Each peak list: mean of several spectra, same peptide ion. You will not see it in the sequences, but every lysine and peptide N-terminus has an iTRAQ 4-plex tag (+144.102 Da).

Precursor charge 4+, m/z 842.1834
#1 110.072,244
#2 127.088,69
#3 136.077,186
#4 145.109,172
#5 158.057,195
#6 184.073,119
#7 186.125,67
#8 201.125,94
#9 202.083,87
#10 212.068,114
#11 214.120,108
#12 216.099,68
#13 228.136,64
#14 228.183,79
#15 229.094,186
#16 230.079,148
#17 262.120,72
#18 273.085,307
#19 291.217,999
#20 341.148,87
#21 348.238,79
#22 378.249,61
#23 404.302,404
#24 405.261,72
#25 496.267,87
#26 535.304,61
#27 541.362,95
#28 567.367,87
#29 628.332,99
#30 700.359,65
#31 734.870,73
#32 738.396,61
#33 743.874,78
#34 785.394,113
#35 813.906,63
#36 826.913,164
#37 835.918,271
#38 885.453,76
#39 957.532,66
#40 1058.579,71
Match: HVDKNNMQSGSTTVVNVLNNDENYIK, probability 90%
PTMs: only the fixed ones; Share of listed intensity explained: 68%; Backbone bonds with an ion: 8 of 25
Assigned peaks: imm H at 110.072; imm Y at 136.077; whole tag at 145.109; internal VN-CO at 186.125; internal TV at 201.125; internal ND-CO at 202.083; internal VN at 214.120; internal QS at 216.099; internal LN at 228.136; internal NN at 229.094; internal ND at 230.079; y(1)+ at 291.217; y(2)+ at 404.302; b(3)+ at 496.267; y(3)+ at 567.367; b(8)++ at 628.332; b(10)++ at 700.359; b(11)-H2O++ at 734.870; b(18)+++ at 738.396; b(11)++ at 743.874; b(12)-H2O++ at 785.394; b(13)-H2O++ at 835.918; b(14)-H2O++ at 885.453

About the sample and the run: Sample from Plasmodium falciparum. Fragmentation by HCD.